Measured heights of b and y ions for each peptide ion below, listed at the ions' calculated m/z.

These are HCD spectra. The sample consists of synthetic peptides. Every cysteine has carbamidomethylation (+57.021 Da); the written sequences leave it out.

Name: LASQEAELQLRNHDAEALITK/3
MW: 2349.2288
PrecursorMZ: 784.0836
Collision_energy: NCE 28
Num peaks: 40
147.113 161 y1
185.128 795 b2
248.160 361 y2
272.160 163 b3
361.245 127 y3
400.219 92 b4
474.329 61 y4
499.269 38 y9++
529.262 134 b5
545.366 97 y5
556.291 21 y10++
600.299 30 b6
620.338 25 b11++
634.341 144 y11++
674.408 44 y6
690.883 193 y12++
729.341 59 b7
745.445 188 y7
745.889 50 b13++
754.913 213 y13++
803.403 96 b14++
811.455 275 y14++
838.921 82 b15++
842.425 33 b8
860.472 102 y8
875.976 417 y15++
903.442 237 b16++
911.495 987 y16++
938.961 162 b17++
970.484 28 b9
976.016 999 y17++
995.503 177 b18++
997.531 30 y9
1040.045 253 y18++
1052.045 84 b19++
1083.561 920 y19++
1083.568 920 b10
1102.569 35 b20++
1111.574 57 y10
1119.080 221 y20++

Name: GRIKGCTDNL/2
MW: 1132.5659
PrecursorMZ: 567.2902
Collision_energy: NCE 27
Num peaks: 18
132.102 61 y1
214.130 74 b2
246.145 215 y2
327.214 86 b3
361.172 36 y3
387.208 79 b7++
444.721 999 b8++
455.309 311 b4
462.219 47 y4
501.743 717 b9++
512.330 52 b5
672.361 105 b6
679.272 65 y6
773.409 135 b7
807.367 46 y7
888.436 558 b8
920.451 39 y8
1002.479 54 b9

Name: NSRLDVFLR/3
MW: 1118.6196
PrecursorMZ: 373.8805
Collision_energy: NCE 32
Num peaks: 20
144.605 4 y2++
175.119 518 y1
179.595 4 b3++
202.082 10 b2
218.139 86 y3++
236.137 2 b4++
267.674 7 y4++
288.203 767 y2
293.651 5 b5++
358.183 45 b3
435.271 999 y3
459.780 67 y7++
471.267 16 b4
473.261 21 b8++
503.296 334 y8++
534.340 234 y4
586.294 306 b5
649.367 76 y5
685.363 30 b6
762.451 52 y6